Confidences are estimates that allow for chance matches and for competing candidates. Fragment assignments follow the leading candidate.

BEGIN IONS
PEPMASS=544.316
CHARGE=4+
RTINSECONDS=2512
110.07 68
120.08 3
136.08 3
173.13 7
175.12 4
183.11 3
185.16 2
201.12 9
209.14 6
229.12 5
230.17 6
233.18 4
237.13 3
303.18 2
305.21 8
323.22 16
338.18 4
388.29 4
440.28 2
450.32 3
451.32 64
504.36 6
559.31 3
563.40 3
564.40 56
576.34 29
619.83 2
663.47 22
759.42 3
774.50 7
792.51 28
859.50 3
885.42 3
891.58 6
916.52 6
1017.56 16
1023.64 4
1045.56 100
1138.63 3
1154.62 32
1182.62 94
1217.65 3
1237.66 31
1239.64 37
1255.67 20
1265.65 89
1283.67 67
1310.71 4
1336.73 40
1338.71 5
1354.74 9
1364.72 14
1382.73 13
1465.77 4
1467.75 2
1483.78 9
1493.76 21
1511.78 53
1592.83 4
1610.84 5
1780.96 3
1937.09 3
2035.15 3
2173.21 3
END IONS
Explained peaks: 451.32 = y1, 564.40 = y2, 663.47 = y3, 792.51 = y4, 891.58 = y5, 576.34 = b2, 859.50 = b5, 916.52 = b6, 1045.56 = b7, 1182.62 = b8, 1283.67 = b9, 1382.73 = b10, 1511.78 = b11, 1610.84 = b12, 774.50 = y4-18, 559.31 = b2-17, 1265.65 = b9-18, 1364.72 = b10-18, 1493.76 = b11-18, 1592.83 = b12-18, 1017.56 = a7, 1154.62 = a8, 1255.67 = a9, 1354.74 = a10, 1483.78 = a11, 173.13 = internal TV-28, 183.11 = internal TV-18, 201.12 = internal TV, 229.12 = internal VE, 338.18 = internal HTV, 110.07 = imm(H), 305.21 = whole tag
Top candidate: [+304.2071]-RDPSVGEHTVEVLK[+304.2071], probability 99%
Mods: a TMTpro tag on the N-terminus and a TMTpro tag on K14
Formula: C83[13C]14H162N22[15N]4O29
Monoisotopic mass: 2173.2352 Da
Share of listed intensity explained: 80%
Protein: Alpha-methylacyl-CoA racemase (Amacr, P70473)
Location: 342-355
Species: Rattus norvegicus
Observed mass: 2173.235 Da

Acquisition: The sample was sourced from Rattus norvegicus. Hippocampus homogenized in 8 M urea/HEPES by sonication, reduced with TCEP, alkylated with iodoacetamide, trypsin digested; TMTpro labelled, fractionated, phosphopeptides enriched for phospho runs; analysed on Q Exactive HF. The sample: material: hippocampus; time: young adult (8 weeks old at start); tmt mix: ethanol gavage and water gavage rats; fraction: 20. The protease here was trypsin. Data were collected on Q Exactive HF.